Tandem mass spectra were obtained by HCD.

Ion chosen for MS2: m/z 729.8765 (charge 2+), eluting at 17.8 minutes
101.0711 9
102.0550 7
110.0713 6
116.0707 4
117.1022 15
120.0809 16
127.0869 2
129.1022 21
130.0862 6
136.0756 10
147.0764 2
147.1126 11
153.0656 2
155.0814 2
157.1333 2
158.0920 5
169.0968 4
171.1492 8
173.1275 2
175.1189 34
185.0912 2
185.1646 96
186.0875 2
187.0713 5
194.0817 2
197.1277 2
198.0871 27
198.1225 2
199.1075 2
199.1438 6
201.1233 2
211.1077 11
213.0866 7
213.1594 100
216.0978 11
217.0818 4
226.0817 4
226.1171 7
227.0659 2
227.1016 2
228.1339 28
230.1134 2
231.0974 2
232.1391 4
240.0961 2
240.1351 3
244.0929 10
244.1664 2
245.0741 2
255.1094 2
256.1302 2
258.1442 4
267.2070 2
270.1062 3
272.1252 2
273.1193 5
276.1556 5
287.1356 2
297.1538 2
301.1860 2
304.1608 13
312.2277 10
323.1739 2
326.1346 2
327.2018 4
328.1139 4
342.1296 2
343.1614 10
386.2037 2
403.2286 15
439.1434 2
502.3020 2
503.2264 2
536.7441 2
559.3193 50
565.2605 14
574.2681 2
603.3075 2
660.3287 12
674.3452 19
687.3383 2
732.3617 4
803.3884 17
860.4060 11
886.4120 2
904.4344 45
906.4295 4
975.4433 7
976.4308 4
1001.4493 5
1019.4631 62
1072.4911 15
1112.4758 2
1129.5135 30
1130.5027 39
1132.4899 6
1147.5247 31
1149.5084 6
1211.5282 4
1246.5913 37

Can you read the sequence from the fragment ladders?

From precursor m/z 729.8765 and charge 2+, the neutral mass comes to 1457.738 Da.

y series, read from the C-terminus, beginning at water plus a proton (19.018):
y1 175.1189: +156.1011 = R
y2 304.1608: +129.0419 = E
y3 403.2286: +99.0678 = V
y4 502.3020: +99.0734 = V
y5 559.3193: +57.0173 = G
y6 674.3452: +115.0259 = D
y7 803.3884: +129.0432 = E
y8 904.4344: +101.0460 = T
y9 1019.4631: +115.0287 = D
y10 1147.5247: +128.0616 = Q
y11 1246.5913: +99.0666 = V
Delta mass, final y ion to intact peptide (MH+): 212.15 = a gap, perhaps L/I + V

We read the b series from the N-terminus, starting from a proton (1.007):
b2 213.1594: +212.1521 = a gap, perhaps L/I + V
b3 312.2277: +99.0683 = V

So far the sequence reads <212.1521>VQDTEDGVVER, with masses in place of the unread parts.

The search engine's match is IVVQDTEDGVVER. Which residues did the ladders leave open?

212.1521 Da is IV, whose residues add up to 212.152.
The peptide's calculated mass is 1457.736 Da.

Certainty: 0.99
Peak labels:
Imm-Q: 101.0711
Imm-E: 102.0550
y1-NH3: 158.0920
internal-VV-CO: 171.1492
y1: 175.1189
a2: 185.1646
internal-VV: 199.1438
internal-TE-H2O: 213.0866
b2: 213.1594
internal-DT: 217.0818
internal-ED-H2O: 227.0659
internal-VQ: 228.1339
internal-TE: 231.0974
internal-QD: 244.0929
internal-ED: 245.0741
internal-DGV: 272.1252
y2-NH3: 287.1356
y2: 304.1608
b3: 312.2277
internal-VVQ: 327.2018
internal-VQD: 343.1614
y3-NH3: 386.2037
y3: 403.2286
y4: 502.3020
y5: 559.3193
y10-H2O^2: 565.2605
y10^2: 574.2681
y6: 674.3452
y7: 803.3884
y8: 904.4344
y9-H2O: 1001.4493
y9: 1019.4631
y10-H2O: 1129.5135
y10-NH3: 1130.5027
y10: 1147.5247
y11: 1246.5913
Probably mixed in: GSALGPDEAGGELER, 2+, precursor 729.35. Ions: b3 216.0978, y5 603.3075, y6 660.3287, y8 860.4060, y9 975.4433, y10 1072.4911